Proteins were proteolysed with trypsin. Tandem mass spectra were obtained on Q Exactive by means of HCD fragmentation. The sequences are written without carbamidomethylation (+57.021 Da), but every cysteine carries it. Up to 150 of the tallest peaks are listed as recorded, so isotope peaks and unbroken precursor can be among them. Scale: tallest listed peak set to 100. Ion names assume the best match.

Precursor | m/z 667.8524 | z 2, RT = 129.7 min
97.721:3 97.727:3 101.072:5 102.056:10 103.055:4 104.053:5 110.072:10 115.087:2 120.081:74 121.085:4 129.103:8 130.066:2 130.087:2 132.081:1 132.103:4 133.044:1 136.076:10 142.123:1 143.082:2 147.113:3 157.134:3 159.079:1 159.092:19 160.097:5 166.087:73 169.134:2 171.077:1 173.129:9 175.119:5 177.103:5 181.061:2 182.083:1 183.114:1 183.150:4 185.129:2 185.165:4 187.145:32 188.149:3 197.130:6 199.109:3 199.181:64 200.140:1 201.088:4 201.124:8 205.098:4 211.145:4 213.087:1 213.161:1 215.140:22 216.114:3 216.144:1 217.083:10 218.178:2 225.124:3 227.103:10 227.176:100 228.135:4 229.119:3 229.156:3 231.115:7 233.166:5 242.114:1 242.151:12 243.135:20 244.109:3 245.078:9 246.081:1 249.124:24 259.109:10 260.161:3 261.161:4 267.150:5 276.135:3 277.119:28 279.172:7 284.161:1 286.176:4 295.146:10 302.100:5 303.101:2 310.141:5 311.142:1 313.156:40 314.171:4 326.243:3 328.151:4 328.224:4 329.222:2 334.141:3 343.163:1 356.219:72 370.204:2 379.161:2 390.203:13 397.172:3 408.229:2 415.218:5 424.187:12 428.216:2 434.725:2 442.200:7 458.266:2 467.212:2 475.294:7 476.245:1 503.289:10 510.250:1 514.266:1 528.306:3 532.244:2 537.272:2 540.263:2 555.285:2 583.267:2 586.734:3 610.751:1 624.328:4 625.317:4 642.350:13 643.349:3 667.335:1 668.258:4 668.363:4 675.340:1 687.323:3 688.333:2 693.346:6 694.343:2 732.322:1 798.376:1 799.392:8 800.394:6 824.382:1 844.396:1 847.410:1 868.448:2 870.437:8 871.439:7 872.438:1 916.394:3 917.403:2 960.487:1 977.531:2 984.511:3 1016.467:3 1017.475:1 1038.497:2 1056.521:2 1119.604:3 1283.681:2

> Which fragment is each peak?
imm. F 120.081; y1 166.087; a2 187.145; b2 215.140; b6 642.350; imm. E 102.056; y2 279.172; y6 693.346; b2-H2O 197.130; PET-H2O internal 310.141; b4 415.218; b3 286.176; imm. F M+1 121.085; LAE internal 314.171; y2-H2O 261.161; PET internal 328.151; b6-H2O 624.328; b6-NH3 625.317; b6 M+1 643.349; b5 528.306; a2 M+1 188.149; b10 1056.521; y6 M+1 694.343; b8 868.448; AELN internal 428.216; b10-H2O 1038.497; PET-H2O internal M+1 311.142; b2 M+1 216.144; y6-H2O 675.340

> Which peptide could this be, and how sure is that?
TLAELNPETSLF (prob. 0.99)